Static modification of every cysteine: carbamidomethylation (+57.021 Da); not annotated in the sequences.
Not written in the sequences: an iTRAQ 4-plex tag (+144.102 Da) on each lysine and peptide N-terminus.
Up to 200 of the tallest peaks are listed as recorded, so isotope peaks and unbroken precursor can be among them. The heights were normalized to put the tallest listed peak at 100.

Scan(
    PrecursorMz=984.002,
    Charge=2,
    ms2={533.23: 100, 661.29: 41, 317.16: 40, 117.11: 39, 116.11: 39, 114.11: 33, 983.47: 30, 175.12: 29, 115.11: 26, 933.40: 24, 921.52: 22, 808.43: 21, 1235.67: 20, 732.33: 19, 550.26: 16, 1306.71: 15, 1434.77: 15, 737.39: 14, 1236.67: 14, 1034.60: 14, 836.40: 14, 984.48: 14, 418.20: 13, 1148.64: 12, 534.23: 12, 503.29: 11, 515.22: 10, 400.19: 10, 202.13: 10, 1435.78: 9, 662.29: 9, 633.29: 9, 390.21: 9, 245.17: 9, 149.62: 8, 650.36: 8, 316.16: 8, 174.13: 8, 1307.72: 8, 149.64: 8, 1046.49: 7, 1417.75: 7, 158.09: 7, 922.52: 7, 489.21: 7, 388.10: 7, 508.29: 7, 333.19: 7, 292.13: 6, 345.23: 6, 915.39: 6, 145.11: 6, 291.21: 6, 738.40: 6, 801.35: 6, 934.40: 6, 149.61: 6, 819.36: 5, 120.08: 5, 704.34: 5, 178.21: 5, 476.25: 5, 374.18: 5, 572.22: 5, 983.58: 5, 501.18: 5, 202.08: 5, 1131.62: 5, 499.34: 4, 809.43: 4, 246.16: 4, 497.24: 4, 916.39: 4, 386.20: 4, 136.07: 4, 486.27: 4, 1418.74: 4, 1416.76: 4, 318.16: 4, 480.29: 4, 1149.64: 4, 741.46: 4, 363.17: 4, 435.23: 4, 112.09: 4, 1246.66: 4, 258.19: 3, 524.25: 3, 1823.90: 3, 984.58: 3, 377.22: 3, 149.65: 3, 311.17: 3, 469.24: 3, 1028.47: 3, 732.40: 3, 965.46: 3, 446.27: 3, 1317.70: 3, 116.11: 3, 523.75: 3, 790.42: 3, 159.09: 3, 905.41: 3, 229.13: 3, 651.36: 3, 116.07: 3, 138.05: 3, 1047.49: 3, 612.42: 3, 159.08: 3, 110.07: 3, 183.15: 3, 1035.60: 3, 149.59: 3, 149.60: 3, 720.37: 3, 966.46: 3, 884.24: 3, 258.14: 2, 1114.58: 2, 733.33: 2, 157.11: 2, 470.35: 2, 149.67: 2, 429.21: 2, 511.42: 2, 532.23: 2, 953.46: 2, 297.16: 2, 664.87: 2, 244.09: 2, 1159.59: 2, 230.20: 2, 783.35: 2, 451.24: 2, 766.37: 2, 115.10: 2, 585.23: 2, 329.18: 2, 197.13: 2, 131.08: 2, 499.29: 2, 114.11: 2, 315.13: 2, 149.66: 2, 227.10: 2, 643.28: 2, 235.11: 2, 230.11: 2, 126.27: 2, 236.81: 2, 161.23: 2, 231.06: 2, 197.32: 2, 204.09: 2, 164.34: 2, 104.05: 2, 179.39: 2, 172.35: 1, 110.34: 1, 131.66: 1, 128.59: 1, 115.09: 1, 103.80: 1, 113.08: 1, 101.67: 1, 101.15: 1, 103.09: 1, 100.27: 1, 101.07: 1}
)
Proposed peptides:
1. GDTDQASNILASFGLSAR: near certain, 99%
Mods: only the fixed ones; Molecular formula: C80[13C]3H135N24[15N]O30; Residues the ladder does not order: none
Assignments:
- b4, 533.23
- b5, 661.29
- b2, 317.16
- tag reporter, 117.11
- tag reporter, 116.11
- tag reporter, 114.11
- y1, 175.12
- tag reporter, 115.11
- b8, 933.40
- y9, 921.52
- y8, 808.43
- y12, 1235.67
- b6, 732.33
- y13, 1306.71
- y14, 1434.77
- y7, 737.39
- y12 13C, 1236.67
- y10, 1034.60
- b3, 418.20
- y11, 1148.64
- b4 13C, 534.23
- y5, 503.29
- b4-H2O, 515.22
- b3-H2O, 400.19
- b1, 202.13
- y14 13C, 1435.78
- b5 13C, 662.29
- a5, 633.29
- a3, 390.21
- y6, 650.36
- y3-NH3, 316.16
- a1, 174.13
- y13 13C, 1307.72
- b9, 1046.49
- y14-NH3, 1417.75
- y1-NH3, 158.09
- y9 13C, 922.52
- y3, 333.19
- SFG internal, 292.13
- b8-H2O, 915.39
- whole tag, 145.11
- y7 13C, 738.40
- b7-H2O, 801.35
- b8 13C, 934.40
- b7, 819.36
- immonium F, 120.08
- a6, 704.34
- SN internal, 202.08
- y11-NH3, 1131.62
- y8 13C, 809.43
- y2, 246.16
- b8-H2O 13C, 916.39
- ASNI internal, 386.20
- y5-NH3, 486.27
- y14-NH3 13C, 1418.74
- y14-H2O, 1416.76
- b2 13C, 318.16
- y11 13C, 1149.64
- ASFG internal, 363.17
- immonium R-NH3, 112.09
- b9-H2O, 1028.47
- y4, 446.27
- tag reporter, 116.11
- y8-H2O, 790.42
- a8, 905.41
- y2-NH3, 229.13
- y6 13C, 651.36
- b9 13C, 1047.49
- AS internal, 159.08
- y10 13C, 1035.60
- y7-NH3, 720.37
- GLS internal, 258.14
- b6 13C, 733.33
- y1-H2O, 157.11
- DQ internal, 244.09
- tag reporter, 115.10
- GLSA internal, 329.18
- AS-CO internal, 131.08
- tag reporter, 114.11
- DQA internal, 315.13
- b5-H2O, 643.28
- SF internal, 235.11
- immonium Q, 101.07

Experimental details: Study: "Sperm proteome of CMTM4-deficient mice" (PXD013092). Species sampled: Mus musculus. Recorded for this sample: material: sperm; itraq mix: Cmtm4 knockout and wild type. Protein digestion was performed with trypsin. Mass spectrometer used: Q Exactive.